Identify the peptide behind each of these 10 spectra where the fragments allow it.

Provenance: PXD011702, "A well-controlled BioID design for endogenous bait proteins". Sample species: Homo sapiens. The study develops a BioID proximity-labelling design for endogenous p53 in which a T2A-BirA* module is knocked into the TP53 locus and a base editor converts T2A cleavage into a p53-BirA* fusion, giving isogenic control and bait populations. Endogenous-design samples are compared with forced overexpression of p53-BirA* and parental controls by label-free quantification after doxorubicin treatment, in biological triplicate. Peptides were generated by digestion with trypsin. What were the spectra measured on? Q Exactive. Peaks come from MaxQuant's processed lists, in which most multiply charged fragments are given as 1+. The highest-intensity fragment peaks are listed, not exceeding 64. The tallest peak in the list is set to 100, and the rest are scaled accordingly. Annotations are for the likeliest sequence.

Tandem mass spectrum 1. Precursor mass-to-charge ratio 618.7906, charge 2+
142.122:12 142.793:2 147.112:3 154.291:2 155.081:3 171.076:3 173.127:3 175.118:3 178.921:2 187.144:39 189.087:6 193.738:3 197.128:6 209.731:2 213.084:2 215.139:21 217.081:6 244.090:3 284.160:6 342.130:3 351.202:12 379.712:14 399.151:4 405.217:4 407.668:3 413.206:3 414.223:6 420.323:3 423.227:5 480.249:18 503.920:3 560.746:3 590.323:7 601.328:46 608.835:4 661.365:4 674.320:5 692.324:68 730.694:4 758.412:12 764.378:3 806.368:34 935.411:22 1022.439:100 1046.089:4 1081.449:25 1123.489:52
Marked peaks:
y1+ +K 147.112
y3+ +GF 351.202
y4+ +E 480.249
y6+ +PD 692.324
y7+ +N 806.368
y8+ +E 935.411
y9+ +S 1022.439
y10+ +T 1123.489
b2+ +IT 215.139
y6-H2O+ 674.320
b2-H2O+ 197.128
b3-H2O+ 284.160
b4-H2O+ 413.206
a2+ 187.144
internal TS-H2O 171.076
internal TS 189.087
internal SE 217.081
internal PDE 342.130
internal PDEG 399.151
Likeliest peptide: ITSENPDEGFK, confident
PTMs: none | Explained intensity: 69% | Stretches of unproven order: P6-D7, G9-F10

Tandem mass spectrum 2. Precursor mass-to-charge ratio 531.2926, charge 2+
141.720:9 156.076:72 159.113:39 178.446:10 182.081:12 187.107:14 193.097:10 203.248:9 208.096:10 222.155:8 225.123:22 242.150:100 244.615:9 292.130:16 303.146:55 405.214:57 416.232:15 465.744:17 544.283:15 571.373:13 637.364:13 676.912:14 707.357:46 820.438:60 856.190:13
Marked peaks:
y1+ +H 156.076
y2+ +F 303.146
y3+ +L 416.232
y4+ +Q 544.283
y5+ +Y 707.357
y6+ +L 820.438
b2+ +LQ 242.150
b2-NH3+ 225.123
internal YQ 292.130
internal QLY 405.214
Likeliest peptide: LQLYQLFH, confident
PTMs: none | Explained intensity: 69% | Source protein: Ketosamine-3-kinase (FN3KRP, Q9HA64) | Protein's organism: Homo sapiens | Stretches of unproven order: L1-Q2

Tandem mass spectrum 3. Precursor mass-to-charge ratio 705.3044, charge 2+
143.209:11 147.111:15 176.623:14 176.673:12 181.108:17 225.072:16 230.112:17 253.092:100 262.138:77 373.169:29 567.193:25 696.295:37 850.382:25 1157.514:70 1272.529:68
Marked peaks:
y1+ +K 147.111
y2+ +D 262.138
y7+ 850.382
y10+ +GSY 1157.514
y11+ +D 1272.529
b2+ +HD 253.092
y3-H2O+ 373.169
prec-H2O++ 696.295
Likeliest peptide: HDGSYSMQIEDK, fairly confident
PTMs: none | Explained intensity: 79% | Source protein: Methylcrotonoyl-CoA carboxylase subunit alpha, mitochondrial (MCCC1, Q96RQ3) | Protein's organism: Homo sapiens | Stretches of unproven order: G3-Y5, S6-E10

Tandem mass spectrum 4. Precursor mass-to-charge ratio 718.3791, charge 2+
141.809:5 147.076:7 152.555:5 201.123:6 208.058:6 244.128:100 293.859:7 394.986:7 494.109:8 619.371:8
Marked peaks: no ion series assigned
Likeliest peptide: unassigned

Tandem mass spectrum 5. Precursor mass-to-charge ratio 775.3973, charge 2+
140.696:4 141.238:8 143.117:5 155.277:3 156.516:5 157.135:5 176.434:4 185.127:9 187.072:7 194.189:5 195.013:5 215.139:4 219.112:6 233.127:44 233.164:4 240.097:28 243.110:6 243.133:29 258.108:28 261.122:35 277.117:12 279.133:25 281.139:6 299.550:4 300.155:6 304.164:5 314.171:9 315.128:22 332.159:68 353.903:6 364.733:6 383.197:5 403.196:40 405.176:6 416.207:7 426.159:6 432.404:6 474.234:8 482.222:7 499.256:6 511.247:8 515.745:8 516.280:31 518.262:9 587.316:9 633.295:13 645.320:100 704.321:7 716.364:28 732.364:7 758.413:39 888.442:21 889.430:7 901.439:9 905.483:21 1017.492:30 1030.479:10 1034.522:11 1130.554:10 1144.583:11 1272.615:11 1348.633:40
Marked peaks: no ion series assigned
Likeliest peptide: unassigned

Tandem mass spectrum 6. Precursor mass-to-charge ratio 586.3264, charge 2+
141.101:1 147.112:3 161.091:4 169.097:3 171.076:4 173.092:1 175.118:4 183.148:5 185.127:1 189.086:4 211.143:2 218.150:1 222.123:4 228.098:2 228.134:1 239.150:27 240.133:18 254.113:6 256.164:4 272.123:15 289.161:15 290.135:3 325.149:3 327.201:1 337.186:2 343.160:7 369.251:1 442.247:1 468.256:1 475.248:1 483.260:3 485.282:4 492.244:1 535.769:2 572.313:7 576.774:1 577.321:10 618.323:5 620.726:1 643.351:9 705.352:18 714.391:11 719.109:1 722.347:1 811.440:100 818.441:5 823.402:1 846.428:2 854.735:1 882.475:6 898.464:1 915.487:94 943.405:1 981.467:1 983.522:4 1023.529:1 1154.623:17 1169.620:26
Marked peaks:
y1+ +R 175.118
y2+ +N 289.161
y5+ +TLD 618.323
y6+ +S 705.352
y7+ +I 818.441
y8+ +P 915.487
b8++ 442.247
y8-NH3+ 898.464
b2-H2O+ 239.150
b2-NH3+ 240.133
b3-NH3+ 337.186
prec-H2O++ 577.321
internal ST-CO 161.091
internal ST-H2O 171.076
internal PI-CO 183.148
internal ST 189.086
internal PI 211.143
internal LDN 343.160
Likeliest peptide: QKPISTLDNR, confident
PTMs: none | Explained intensity: 47% | Source protein: DnaJ homolog subfamily A member 1 (DNAJA1, P31689) | Protein's organism: Homo sapiens | Stretches of unproven order: Q1-K2, T6-D8

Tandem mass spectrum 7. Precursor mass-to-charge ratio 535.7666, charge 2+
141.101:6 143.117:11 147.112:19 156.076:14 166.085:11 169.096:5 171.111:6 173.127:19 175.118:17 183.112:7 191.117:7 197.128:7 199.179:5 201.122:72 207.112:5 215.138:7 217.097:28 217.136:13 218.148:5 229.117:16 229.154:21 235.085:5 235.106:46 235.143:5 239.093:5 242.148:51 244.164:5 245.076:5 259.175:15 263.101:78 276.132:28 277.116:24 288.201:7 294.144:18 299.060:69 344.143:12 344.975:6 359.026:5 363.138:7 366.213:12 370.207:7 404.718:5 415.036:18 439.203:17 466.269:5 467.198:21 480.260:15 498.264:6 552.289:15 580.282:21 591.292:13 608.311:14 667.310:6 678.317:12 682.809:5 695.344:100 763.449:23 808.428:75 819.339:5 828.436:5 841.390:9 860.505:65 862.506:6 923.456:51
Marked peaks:
y2+ +PL 229.154
y3+ +H 366.213
y5+ +QN 608.311
y6+ +S 695.344
y7+ +L 808.428
y7++ 404.718
y8+ +D 923.456
b2+ +FD 263.101
y5-NH3+ 591.292
y6-NH3+ 678.317
a2+ 235.106
internal SQNH 467.198
Likeliest peptide: FDLSQNHPL, confident
PTMs: none | Explained intensity: 37% | Source protein: Fatty acid synthase (FASN, P49327) | Protein's organism: Homo sapiens | Stretches of unproven order: Q5-N6, P8-L9

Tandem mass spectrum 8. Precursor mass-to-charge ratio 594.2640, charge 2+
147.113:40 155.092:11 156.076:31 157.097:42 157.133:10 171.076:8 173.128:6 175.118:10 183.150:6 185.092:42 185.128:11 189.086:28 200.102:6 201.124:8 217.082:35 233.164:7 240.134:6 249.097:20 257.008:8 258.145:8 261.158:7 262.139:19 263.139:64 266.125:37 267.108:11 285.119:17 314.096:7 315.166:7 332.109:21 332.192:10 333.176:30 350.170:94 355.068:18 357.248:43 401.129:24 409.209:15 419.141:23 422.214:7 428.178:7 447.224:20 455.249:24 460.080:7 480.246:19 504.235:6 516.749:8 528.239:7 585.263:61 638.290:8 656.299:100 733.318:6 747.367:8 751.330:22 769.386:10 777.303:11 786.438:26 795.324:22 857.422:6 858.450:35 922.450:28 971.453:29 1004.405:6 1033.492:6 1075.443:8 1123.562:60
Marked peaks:
y1+ +H 156.076
y2+ +E 285.119
y5+ +SGV 528.239
y6+ +G 585.263
y7+ +A 656.299
y8+ +I 769.386
y10+ +DS 971.453
b2+ +SE 217.082
b3+ +D 332.109
b4+ +S 419.141
y2-H2O+ 267.108
y7-H2O+ 638.290
b3-H2O+ 314.096
b4-H2O+ 401.129
a2+ 189.086
Likeliest peptide: SEDSIAGSGVEH, confident
PTMs: none | Explained intensity: 31% | Source protein: A-kinase anchor protein 12 (AKAP12, Q02952) | Protein's organism: Homo sapiens | Stretches of unproven order: S1-E2, S8-V10

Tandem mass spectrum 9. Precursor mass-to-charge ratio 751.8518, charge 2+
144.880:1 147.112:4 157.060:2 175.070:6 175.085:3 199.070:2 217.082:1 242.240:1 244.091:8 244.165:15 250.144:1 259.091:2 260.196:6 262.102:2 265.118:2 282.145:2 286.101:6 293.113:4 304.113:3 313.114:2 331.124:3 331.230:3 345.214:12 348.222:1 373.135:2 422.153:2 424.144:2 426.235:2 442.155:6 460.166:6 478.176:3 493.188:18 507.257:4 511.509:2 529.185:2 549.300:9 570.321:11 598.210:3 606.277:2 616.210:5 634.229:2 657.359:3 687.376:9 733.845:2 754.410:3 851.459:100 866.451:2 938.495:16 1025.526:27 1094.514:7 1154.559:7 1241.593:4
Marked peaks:
y1+ +K 147.112
y3+ +PT 345.214
y5+ +PQ 570.321
y6+ +S 657.359
y7+ +P 754.410
y8+ +P 851.459
y8++ 426.235
y9+ +S 938.495
y10+ +S 1025.526
y11+ +E 1154.559
y12+ +S 1241.593
b2+ +SS 175.070
b3+ +S 262.102
b5+ +SE 478.176
b2-H2O+ 157.060
b3-H2O+ 244.091
b4-H2O+ 331.124
b5-H2O+ 460.166
b7-H2O+ 634.229
internal SE-H2O 199.070
internal SE 217.082
internal SPP 282.145
internal SSE-H2O 286.101
internal SSE 304.113
internal PPSPQ 507.257
Likeliest peptide: SSSSESSPPSPQPTK, confident
PTMs: none | Explained intensity: 68% | Source protein: Serine/arginine repetitive matrix protein 2 (SRRM2, Q9UQ35) | Protein's organism: Homo sapiens | Stretches of unproven order: P11-Q12, P13-T14

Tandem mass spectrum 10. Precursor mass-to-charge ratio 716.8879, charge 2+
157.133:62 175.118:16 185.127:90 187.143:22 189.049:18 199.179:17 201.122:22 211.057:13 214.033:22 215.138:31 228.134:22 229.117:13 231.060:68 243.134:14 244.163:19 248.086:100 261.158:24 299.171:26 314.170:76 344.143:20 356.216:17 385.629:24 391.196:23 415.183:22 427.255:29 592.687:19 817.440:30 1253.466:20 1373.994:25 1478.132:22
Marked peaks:
y2+ +ND 248.086
b2+ +AL 185.127
b3+ +E 314.170
b4+ +L 427.255
b7+ +LNY 817.440
y2-NH3+ 231.060
y3-NH3+ 344.143
y4-NH3+ 415.183
a2+ 157.133
internal LE-CO 215.138
internal LN 228.134
internal LE 243.134
internal ALN 299.171
internal LEL 356.216
internal LNY 391.196
Likeliest peptide: ALELLNYLAALND, fairly confident
PTMs: none | Explained intensity: 68% | Source protein: ATP-dependent RNA helicase DHX15 (DHX15, O43143) | Protein's organism: Homo sapiens | Stretches of unproven order: A1-L2, L5-Y7, L8-L11, N12-D13